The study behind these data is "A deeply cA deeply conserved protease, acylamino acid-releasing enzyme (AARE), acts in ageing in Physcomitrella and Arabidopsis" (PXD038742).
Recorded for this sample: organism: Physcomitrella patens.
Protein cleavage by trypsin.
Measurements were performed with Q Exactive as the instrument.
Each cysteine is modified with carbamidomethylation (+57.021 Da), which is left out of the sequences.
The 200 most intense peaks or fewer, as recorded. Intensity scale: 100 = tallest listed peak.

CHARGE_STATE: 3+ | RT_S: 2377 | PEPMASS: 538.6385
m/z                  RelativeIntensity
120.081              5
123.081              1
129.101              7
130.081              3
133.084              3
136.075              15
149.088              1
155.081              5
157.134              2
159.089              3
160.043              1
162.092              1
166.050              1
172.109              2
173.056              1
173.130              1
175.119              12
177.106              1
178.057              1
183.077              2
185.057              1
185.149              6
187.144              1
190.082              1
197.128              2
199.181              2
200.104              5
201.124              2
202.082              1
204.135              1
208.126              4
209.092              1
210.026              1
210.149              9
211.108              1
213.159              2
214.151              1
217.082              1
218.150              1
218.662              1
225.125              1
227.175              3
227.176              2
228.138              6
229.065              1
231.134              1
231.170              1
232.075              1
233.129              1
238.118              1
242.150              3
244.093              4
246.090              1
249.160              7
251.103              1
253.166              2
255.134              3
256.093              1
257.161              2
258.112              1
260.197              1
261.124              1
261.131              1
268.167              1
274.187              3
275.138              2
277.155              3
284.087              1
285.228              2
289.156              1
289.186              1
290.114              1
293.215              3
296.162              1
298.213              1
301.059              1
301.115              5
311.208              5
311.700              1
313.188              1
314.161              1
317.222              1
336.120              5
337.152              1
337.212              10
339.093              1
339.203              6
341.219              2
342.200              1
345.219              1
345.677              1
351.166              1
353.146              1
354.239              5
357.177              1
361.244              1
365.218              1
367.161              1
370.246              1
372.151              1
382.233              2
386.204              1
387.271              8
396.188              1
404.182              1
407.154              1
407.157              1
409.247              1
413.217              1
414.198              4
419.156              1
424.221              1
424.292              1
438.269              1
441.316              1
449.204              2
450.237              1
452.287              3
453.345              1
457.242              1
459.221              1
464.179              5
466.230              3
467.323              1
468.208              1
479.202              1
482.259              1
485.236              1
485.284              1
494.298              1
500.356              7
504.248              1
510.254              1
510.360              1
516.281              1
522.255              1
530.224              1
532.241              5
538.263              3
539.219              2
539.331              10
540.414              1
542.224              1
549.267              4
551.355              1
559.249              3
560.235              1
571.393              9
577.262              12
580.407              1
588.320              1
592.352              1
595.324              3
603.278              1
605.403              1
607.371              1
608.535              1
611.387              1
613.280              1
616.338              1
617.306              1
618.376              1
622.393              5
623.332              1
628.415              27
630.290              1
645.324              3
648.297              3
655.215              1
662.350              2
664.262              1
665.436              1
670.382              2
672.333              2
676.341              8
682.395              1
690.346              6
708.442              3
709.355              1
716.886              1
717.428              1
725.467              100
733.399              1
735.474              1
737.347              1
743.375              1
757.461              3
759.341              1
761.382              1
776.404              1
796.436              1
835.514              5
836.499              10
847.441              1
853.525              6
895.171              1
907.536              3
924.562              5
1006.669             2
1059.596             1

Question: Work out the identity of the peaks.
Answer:
  175.119 y1 +R
  274.187 y2 +V
  387.271 y3 +I
  500.356 y4 +I
  571.393 y5 +A
  628.415 y6 +G
  725.467 y7 +P
  853.525 y8 +Q
  924.562 y9 +A
  277.155 b2 +IY
  449.204 b4 +GD
  577.262 b5 +Q
  690.346 b6 +L
  761.382 b7 +A
  257.161 y2-NH3
  370.246 y3-NH3
  611.387 y6-NH3
  708.442 y7-NH3
  836.499 y8-NH3
  907.536 y9-NH3
  559.249 b5-H2O
  560.235 b5-NH3
  672.333 b6-H2O
  743.375 b7-H2O
  249.160 a2
  549.267 a5
  662.350 a6
  155.081 internal PG
  172.109 internal AQ-CO
  173.056 internal GD
  199.181 internal II-CO
  200.104 internal AQ
  213.159 internal IV
  227.176 internal II
  242.150 internal QL
  244.093 internal DQ
  298.213 internal AII
  301.115 internal GDQ
  313.188 internal QLA
  336.120 internal YGD
  339.203 internal PGAI
  357.177 internal DQL
  414.198 internal GDQL
  452.287 internal PGAII
  464.179 internal YGDQ
  551.355 internal PGAIIV
  136.075 imm(Y)

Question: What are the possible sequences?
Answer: IYGDQLAQPGAIIVR
Probability: 99%
Other possibilities: nothing close

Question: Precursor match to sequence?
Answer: The deviation from the calculated m/z of 538.6385 is 0.0 ppm.

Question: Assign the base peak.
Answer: The peak at m/z 725.467 is y7: the last 7 residues (PGAIIVR), charge 1+.

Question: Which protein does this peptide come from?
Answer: Large ribosomal subunit protein bL27c (LOC112295195, A9RNJ1, Physcomitrium patens), residues 70 to 84.